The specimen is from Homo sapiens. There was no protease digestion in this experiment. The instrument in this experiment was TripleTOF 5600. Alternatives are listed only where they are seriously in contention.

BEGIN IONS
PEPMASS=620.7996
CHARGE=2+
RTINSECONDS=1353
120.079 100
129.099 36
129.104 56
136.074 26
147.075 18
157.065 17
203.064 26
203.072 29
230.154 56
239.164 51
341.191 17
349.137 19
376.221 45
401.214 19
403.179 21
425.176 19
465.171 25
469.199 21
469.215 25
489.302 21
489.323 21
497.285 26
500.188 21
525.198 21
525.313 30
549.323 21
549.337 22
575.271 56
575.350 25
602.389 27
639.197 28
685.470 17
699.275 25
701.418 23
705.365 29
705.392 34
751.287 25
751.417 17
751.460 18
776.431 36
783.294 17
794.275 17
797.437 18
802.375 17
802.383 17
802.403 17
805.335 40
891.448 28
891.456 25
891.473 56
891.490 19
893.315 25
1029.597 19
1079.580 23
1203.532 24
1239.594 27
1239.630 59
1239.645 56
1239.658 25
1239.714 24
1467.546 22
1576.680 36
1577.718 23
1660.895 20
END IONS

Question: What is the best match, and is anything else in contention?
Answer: SDFDACLITKAG
Confidence in the match: 99%

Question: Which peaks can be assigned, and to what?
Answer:
120.079  immonium F
147.075  y2
203.064  b2
376.221  y4
401.214  internal ACLI
465.171  b4
489.302  y5
602.389  y6
639.197  b6
705.392  y7
776.431  y8
891.456  y9

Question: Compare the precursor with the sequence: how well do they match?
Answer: The theoretical value, m/z 620.7975, yields a relative error of +3.3 ppm.

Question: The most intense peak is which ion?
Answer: For m/z 120.079, the assignment is immonium F: the immonium ion of phenylalanine.